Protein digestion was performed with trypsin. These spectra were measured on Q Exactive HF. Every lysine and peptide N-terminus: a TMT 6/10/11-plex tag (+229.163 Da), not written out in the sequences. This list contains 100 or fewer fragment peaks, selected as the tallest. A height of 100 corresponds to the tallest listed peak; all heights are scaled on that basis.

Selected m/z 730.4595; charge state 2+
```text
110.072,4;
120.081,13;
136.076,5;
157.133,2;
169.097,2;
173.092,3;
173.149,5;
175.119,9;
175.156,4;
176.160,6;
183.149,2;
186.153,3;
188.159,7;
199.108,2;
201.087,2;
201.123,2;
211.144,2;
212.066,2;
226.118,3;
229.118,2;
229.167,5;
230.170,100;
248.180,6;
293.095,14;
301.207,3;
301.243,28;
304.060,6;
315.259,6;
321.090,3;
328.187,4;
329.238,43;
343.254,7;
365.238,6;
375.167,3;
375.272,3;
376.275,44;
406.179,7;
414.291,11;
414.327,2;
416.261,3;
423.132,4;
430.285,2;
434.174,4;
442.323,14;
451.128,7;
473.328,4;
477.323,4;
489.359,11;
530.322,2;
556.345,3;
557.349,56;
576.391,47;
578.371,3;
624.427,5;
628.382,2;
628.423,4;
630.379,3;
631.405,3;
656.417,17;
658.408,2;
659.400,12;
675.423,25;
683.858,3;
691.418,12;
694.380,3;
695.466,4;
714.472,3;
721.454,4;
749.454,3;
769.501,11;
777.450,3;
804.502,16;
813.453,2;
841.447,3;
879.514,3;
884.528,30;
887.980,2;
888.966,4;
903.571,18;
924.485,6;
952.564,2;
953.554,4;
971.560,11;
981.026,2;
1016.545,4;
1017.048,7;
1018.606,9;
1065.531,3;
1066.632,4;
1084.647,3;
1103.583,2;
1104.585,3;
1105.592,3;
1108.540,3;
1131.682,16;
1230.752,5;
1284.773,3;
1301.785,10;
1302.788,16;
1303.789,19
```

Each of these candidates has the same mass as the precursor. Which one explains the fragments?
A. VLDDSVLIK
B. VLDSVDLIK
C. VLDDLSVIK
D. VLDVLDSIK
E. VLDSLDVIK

D - VLDVLDSIK.

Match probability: 0.99
Peaks accounted for: internal-SI (201.123); internal-LD (229.118); cleaved tag (230.170); a_1 (301.243); internal-LDV (328.187); b_1 (329.238); y_1 (376.275); a_2 (414.327); b_2 (442.323); y_2 (489.359); b_3 (557.349); y_3 (576.391); a_4 (628.423); b_4 (656.417); y_4 (691.418); precursor-H2O++ (721.454); b_5 (769.501); y_5 (804.502); b_6 (884.528); y_6 (903.571); b_7-H2O (953.554); b_7 (971.560); y_7 (1018.606); b_8-H2O (1066.632); b_8 (1084.647); y_8 (1131.682)